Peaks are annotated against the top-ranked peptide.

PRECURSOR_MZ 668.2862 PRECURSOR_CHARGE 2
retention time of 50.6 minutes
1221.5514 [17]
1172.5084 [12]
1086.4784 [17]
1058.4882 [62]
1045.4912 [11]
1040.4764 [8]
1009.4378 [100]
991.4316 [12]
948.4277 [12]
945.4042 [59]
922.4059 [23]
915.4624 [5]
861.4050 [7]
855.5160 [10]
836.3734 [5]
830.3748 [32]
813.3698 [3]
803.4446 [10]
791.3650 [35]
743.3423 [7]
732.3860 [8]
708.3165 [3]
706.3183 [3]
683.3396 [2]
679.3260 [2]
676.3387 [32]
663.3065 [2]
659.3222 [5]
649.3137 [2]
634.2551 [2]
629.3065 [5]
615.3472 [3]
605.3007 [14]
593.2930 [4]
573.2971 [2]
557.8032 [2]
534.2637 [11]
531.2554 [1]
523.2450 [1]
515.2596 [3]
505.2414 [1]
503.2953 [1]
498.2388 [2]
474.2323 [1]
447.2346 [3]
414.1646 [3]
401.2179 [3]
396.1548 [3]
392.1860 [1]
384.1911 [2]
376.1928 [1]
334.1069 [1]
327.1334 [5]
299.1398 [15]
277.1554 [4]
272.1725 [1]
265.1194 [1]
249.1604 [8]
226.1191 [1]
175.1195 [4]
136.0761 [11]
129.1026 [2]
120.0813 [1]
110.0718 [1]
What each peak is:
* 175.12 = y1 +R
* 376.19 = y3 +SN
* 447.23 = y4 +A
* 534.26 = y5 +S
* 605.30 = y6 +A
* 676.34 = y7 +A
* 791.37 = y8 +D
* 922.41 = y9 +M
* 1009.44 = y10 +S
* 1172.51 = y11 +Y
* 327.13 = b2 +YY
* 414.16 = b3 +S
* 991.43 = y10-H2O
* 396.15 = b3-H2O
* 299.14 = a2
* 334.11 = internal SMD
* 136.08 = immonium Y
Possible peptides: {"YYSMDAASASNR": "almost certain"}
Molecular formula: C55H82N16O21S | Cleavages seen: 10 of 11 | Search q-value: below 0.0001 | Precursor neutral mass: 1334.558 Da

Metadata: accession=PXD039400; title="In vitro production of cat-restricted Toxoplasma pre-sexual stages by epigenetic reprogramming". The study's record names Homo sapiens and Toxoplasma gondii RH. The protease here was trypsin. MS used: Q Exactive HF.